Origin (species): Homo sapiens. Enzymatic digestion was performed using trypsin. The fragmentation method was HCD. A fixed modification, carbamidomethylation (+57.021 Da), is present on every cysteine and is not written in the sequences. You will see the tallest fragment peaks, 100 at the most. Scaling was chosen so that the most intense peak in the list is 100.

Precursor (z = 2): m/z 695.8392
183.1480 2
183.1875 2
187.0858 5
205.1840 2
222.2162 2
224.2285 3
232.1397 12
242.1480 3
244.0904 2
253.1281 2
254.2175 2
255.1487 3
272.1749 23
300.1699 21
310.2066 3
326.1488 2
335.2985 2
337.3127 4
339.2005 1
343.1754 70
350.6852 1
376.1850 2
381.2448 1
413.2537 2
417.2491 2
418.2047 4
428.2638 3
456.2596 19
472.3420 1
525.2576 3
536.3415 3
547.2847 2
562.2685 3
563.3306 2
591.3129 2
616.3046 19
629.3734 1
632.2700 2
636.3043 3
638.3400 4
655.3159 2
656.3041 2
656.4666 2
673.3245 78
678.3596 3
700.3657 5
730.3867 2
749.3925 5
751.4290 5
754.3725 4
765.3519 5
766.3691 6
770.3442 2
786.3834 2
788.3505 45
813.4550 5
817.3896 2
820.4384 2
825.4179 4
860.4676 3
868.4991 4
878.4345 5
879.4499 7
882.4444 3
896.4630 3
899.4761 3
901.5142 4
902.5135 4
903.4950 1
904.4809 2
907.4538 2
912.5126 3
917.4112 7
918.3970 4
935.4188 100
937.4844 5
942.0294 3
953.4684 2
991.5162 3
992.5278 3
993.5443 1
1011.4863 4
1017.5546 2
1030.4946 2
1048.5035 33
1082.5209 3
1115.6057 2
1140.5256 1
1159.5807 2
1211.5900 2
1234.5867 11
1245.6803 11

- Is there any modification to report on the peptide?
  Yes. Reportable: carbamylation on the N-terminus.

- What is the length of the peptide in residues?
  12 residues long.

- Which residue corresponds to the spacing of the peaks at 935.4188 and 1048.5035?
  The gap equals 113.0847 and corresponds to leucine or isoleucine (L/I), which has a residue mass of 113.0841.

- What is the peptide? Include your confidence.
  [Carbamyl]-IWIFDGPTGEGR
P(correct): 99%

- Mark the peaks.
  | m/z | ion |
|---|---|
| 232.14 | y2 |
| 244.09 | int(GEG) |
| 272.17 | int(WI-CO) |
| 300.17 | int(WI) |
| 343.18 | b2 |
| 376.19 | int(IFD) |
| 418.20 | y4 |
| 428.26 | a3 |
| 456.26 | b3 |
| 562.27 | int(WIFD) |
| 616.30 | y6 |
| 655.32 | y7-H2O |
| 656.30 | y7-NH3 |
| 673.32 | y7 |
| 770.34 | y8-H2O |
| 788.35 | y8 |
| 917.41 | y9-H2O |
| 918.40 | y9-NH3 |
| 935.42 | y9 |
| 1030.49 | b9 |
| 1048.50 | y10 |
| 1234.59 | y11 |

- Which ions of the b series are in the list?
  b2, b3 and b9.